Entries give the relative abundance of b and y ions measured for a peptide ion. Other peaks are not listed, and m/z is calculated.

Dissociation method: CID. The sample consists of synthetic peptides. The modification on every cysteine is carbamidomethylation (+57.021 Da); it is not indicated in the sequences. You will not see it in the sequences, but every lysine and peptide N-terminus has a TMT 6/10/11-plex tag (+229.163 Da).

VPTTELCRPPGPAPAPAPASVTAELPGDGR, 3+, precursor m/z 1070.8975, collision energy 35
{329.239, 5} <b_1>;{501.242, 3} <y_5>;{614.326, 5} <y_6>;{757.429, 2} <b_5>;
{803.415, 2} <y_17^2>;{870.513, 2} <b_6>;{887.460, 4} <y_19^2>;{915.453, 2} <y_9>;
{971.525, 4} <b_17^2>;{1013.024, 5} <y_22^2>;{1014.521, 2} <y_10>;{1030.544, 3} <b_7>;
{1091.074, 2} <y_23^2>;{1101.553, 1} <y_11>;{1186.645, 2} <b_8>;{1199.144, 2} <b_22^2>;
{1227.632, 5} <y_25^2>;{1234.662, 2} <b_23^2>;{1269.643, 3} <y_13>;{1292.153, 1} <y_26^2>;
{1299.183, 12} <b_24^2>;{1342.677, 3} <y_27^2>;{1355.725, 7} <b_25^2>;{1393.201, 1} <y_28^2>;
{1432.763, 6} <b_27^2>;{1437.733, 3} <y_15>;{1441.727, 100} <y_29^2>;{1490.276, 26} <b_28^2>;
{1518.787, 2} <b_29^2>;{1605.823, 2} <y_17>

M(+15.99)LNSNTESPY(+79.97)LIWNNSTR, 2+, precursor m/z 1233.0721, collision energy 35
{363.199, 4} <y_3>;{377.206, 16} <b_1>;{477.242, 14} <y_4>;{490.290, 15} <b_2>;
{591.284, 20} <y_5>;{604.333, 15} <b_3>;{672.311, 13} <y_10^2>;{691.365, 14} <b_4>;
{715.827, 7} <y_11^2>;{777.364, 78} <y_6>;{780.348, 8} <y_12^2>;{805.408, 25} <b_5>;
{830.872, 12} <y_13^2>;{887.893, 8} <y_14^2>;{890.448, 44} <y_7>;{906.455, 22} <b_6>;
{931.409, 17} <y_15^2>;{988.431, 14} <y_16^2>;{1003.532, 35} <y_8>;{1035.498, 85} <b_7>;
{1044.973, 23} <y_17^2>;{1122.530, 88} <b_8>;{1219.583, 16} <b_9>;{1246.562, 9} <y_9>;
{1343.614, 100} <y_10>;{1430.646, 90} <y_11>;{1462.612, 21} <b_10>;{1559.689, 5} <y_12>;
{1575.696, 15} <b_11>;{1660.737, 23} <y_13>;{1688.780, 31} <b_12>;{1774.780, 15} <y_14>;
{1861.812, 16} <y_15>;{1874.860, 6} <b_13>;{1975.855, 8} <y_16>;{1988.903, 6} <b_14>

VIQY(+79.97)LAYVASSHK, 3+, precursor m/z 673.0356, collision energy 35
{257.171, 21} <y_2^2>;{300.687, 16} <y_3^2>;{329.239, 13} <b_1>;{344.203, 17} <y_4^2>;
{376.276, 100} <y_1>;{379.722, 28} <y_5^2>;{429.256, 26} <y_6^2>;{442.323, 13} <b_2>;
{510.787, 20} <y_7^2>;{513.335, 62} <y_2>;{546.306, 12} <y_8^2>;{570.381, 18} <b_3>;
{600.367, 58} <y_3>;{602.848, 22} <y_9^2>;{687.399, 56} <y_4>;{724.363, 9} <y_10^2>;
{758.436, 64} <y_5>;{788.392, 6} <y_11^2>;{813.411, 42} <b_4>;{821.416, 20} <b_12^2>;
{844.934, 28} <y_12^2>;{857.504, 21} <y_6>;{926.495, 19} <b_5>;{997.532, 86} <b_6>;
{1020.568, 7} <y_7>;{1091.605, 2} <y_8>;{1160.595, 32} <b_7>;{1259.664, 14} <b_8>;
{1330.701, 9} <b_9>

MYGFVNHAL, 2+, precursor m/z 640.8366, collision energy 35
{340.198, 3} <y_3>;{454.241, 2} <y_4>;{539.771, 74} <b_7^2>;{553.309, 4} <y_5>;
{575.289, 100} <b_8^2>;{728.364, 4} <b_4>;{827.432, 8} <b_5>;{920.462, 1} <y_8>;
{941.475, 23} <b_6>

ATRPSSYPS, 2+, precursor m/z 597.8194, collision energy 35
{203.103, 66} <y_2>;{301.207, 12} <b_1>;{366.166, 10} <y_3>;{371.724, 6} <b_5^2>;
{397.196, 11} <y_7^2>;{402.255, 9} <b_2>;{415.240, 56} <b_6^2>;{447.719, 1} <y_8^2>;
{496.772, 98} <b_7^2>;{540.230, 3} <y_5>;{545.298, 100} <b_8^2>;{558.356, 37} <b_3>;
{637.283, 13} <y_6>;{742.441, 4} <b_5>;{793.384, 7} <y_7>;{829.473, 15} <b_6>;
{894.432, 25} <y_8>;{992.536, 75} <b_7>

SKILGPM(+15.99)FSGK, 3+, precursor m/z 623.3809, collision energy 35
{394.276, 50} <b_3^2>;{433.297, 25} <y_2>;{450.818, 100} <b_4^2>;{456.247, 25} <y_6^2>;
{479.328, 75} <b_5^2>;{520.329, 50} <y_3>;{667.398, 50} <y_4>;{787.544, 25} <b_3>;
{900.628, 25} <b_4>

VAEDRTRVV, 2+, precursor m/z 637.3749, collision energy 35
{315.706, 2} <y_5^2>;{329.239, 12} <b_1>;{373.256, 5} <y_3>;{400.276, 8} <b_2>;
{451.251, 3} <b_6^2>;{473.259, 3} <y_8^2>;{474.303, 11} <y_4>;{529.318, 100} <b_3>;
{578.835, 96} <b_8^2>;{630.405, 80} <y_5>;{644.345, 93} <b_4>;{745.432, 18} <y_6>;
{800.446, 9} <b_5>;{874.474, 1} <y_7>;{901.494, 1} <b_6>;{945.511, 5} <y_8>

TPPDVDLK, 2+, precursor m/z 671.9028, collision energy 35
{331.218, 36} <b_1>;{376.276, 9} <y_1>;{458.271, 8} <y_6^2>;{489.360, 71} <y_2>;
{506.797, 100} <y_7^2>;{525.323, 2} <b_3>;{604.387, 9} <y_3>;{640.350, 40} <b_4>;
{703.455, 38} <y_4>;{739.419, 2} <b_5>;{818.482, 7} <y_5>;{854.446, 44} <b_6>;
{915.535, 11} <y_6>;{967.530, 3} <b_7>;{1012.588, 86} <y_7>

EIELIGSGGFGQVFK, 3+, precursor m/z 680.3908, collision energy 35
{376.276, 2} <y_1>;{523.344, 9} <y_2>;{622.413, 2} <y_3>;{663.374, 100} <y_11^2>;
{750.471, 1} <y_4>;{807.493, 1} <y_5>;{827.508, 3} <b_5>

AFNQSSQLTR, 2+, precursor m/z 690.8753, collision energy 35
{276.167, 6} <y_2>;{301.207, 58} <b_1>;{302.674, 3} <y_5^2>;{346.190, 15} <y_6^2>;
{389.251, 24} <y_3>;{448.276, 47} <b_2>;{517.309, 11} <y_4>;{540.775, 2} <y_9^2>;
{562.319, 52} <b_3>;{604.341, 28} <y_5>;{777.409, 38} <b_5>;{819.432, 26} <y_7>;
{864.441, 36} <b_6>;{933.475, 58} <y_8>;{992.500, 73} <b_7>;{1080.543, 100} <y_9>;
{1105.584, 53} <b_8>;{1206.632, 56} <b_9>

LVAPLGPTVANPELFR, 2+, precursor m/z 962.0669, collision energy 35
{343.254, 26} <b_1>;{435.271, 7} <y_3>;{442.323, 42} <b_2>;{473.261, 5} <y_8^2>;
{513.360, 53} <b_3>;{610.413, 5} <b_4>;{661.367, 12} <y_5>;{705.891, 5} <y_13^2>;
{723.497, 16} <b_5>;{741.409, 5} <y_14^2>;{775.410, 9} <y_6>;{780.518, 21} <b_6>;
{790.943, 2} <y_15^2>;{846.447, 12} <y_7>;{877.571, 5} <b_7>;{945.515, 7} <y_8>;
{978.619, 2} <b_8>;{1077.687, 7} <b_9>;{1143.616, 26} <y_10>;{1148.724, 7} <b_10>;
{1200.637, 30} <y_11>;{1262.767, 16} <b_11>;{1313.721, 7} <y_12>;{1410.774, 100} <y_13>;
{1481.811, 30} <y_14>;{1488.862, 5} <b_13>;{1580.880, 19} <y_15>;{1749.015, 5} <b_15>